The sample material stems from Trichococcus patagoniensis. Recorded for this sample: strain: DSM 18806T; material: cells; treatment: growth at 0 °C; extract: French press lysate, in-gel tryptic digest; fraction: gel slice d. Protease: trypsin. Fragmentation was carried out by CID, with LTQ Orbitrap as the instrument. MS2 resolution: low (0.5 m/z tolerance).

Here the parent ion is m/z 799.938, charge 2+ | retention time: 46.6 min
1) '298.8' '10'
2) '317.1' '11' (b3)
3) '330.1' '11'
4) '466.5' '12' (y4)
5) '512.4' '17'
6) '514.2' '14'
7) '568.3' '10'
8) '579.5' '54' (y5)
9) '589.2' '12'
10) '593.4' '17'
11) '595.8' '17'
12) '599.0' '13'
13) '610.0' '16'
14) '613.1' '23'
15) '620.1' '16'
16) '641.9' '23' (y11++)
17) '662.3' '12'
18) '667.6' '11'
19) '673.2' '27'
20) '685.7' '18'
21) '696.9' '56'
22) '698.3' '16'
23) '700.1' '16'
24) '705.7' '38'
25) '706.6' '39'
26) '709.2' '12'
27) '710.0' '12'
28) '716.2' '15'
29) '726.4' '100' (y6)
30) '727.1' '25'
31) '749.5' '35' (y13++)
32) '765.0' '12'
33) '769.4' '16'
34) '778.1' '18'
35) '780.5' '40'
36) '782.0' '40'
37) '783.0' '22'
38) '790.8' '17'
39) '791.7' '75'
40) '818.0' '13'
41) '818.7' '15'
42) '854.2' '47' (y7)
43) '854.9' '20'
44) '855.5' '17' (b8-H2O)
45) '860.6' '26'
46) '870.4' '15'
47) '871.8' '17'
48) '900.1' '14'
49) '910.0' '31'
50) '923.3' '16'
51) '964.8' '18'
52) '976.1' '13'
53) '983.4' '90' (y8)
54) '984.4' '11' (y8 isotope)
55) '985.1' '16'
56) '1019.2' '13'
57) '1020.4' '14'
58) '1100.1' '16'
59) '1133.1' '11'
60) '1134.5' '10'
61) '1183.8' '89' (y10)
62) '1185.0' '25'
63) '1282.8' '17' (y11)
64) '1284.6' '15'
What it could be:
* TSQVSLEKFLSGFR | high
Mods: none | Bonds covered: 8 of 13 | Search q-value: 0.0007 | From protein: DegV family protein with EDD domain (C8U37_1107, A0A2T5IJW6) | Position in protein: 58-71 | Taxon: Trichococcus patagoniensis | Residues the ladder does not order: S2-Q3, S5-L6, S11-R14